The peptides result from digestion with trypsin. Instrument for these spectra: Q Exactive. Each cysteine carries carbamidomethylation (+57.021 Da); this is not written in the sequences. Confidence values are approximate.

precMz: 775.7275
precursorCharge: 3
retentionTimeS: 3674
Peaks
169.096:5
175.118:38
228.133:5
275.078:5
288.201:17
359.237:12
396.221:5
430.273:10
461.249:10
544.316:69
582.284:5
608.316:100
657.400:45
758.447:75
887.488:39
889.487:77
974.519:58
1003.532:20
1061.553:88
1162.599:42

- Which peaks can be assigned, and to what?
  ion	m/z
b2-NH3+	169.096
y1+	175.118
int(IN)	228.133
int(NC)	275.078
y2+	288.201
y3+	359.237
int(PAIN)	396.221
y4+	430.273
b5+	461.249
y5+	544.316
b11++	582.284
b6+	608.316
y6+	657.400
y7+	758.447
y8+	887.488
b9+	889.487
y9+	974.519
b10+	1003.532
y10+	1061.553
y11+	1162.599

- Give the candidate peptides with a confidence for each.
  KGGFAFPAINCTSSETINAALR (prob. 99%)

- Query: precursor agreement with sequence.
  Calculated m/z: 775.7267; error: +1.0 ppm.

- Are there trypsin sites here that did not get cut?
  The number of missed sites is 1: after K1.

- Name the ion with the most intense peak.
  m/z 608.316 is b6+: the first 6 residues (KGGFAF), charge 1+.

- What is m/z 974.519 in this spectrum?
  m/z 974.519 is identified as y9+, representing the last 9 residues (SETINAALR), charge 1+.